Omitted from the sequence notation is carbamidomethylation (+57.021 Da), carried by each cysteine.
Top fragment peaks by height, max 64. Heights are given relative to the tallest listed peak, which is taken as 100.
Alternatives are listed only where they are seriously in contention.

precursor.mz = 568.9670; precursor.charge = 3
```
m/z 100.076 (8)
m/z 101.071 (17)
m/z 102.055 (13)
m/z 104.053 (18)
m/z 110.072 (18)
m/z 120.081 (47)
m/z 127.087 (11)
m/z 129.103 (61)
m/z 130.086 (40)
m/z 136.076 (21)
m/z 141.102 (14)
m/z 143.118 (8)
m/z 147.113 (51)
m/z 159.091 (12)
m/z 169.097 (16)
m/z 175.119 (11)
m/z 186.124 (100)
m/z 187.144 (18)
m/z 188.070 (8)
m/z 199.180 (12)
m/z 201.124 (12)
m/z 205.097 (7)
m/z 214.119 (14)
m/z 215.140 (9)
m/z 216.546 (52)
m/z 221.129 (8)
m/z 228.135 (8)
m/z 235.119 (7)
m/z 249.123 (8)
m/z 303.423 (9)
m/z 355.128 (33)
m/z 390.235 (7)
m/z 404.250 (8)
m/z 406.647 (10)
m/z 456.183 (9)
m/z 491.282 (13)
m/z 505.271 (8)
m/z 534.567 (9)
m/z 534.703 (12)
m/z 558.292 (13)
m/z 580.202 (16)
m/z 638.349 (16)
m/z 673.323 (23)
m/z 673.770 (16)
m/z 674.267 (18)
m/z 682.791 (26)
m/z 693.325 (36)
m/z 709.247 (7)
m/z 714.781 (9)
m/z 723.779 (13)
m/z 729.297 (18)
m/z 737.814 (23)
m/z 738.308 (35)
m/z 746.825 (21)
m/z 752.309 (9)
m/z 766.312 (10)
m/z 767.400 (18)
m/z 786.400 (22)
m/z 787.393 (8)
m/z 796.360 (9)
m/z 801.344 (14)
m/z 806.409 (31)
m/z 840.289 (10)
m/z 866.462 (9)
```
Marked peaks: 129.10 y1-H2O; 147.11 y1; 130.09 y1-NH3; 693.33 y7; 806.41 y8; 673.32 b6; 786.40 b7; 104.05 imm(M); 201.12 a2; 390.24 y4
Best candidate: DIKSDNILLGMDGSVK [90%]
PTMs: none
Monoisotopic mass: 1703.8764 Da
Mass error: +1.6 ppm
Share of listed intensity explained: 26%
Order taken from the database: D1-N6, G10-D12, G13-V15

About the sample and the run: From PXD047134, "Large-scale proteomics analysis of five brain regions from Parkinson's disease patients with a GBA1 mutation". Sample origin: Homo sapiens. The sample was digested using trypsin. Acquisition details: instrument Q Exactive HF, fragmentation HCD.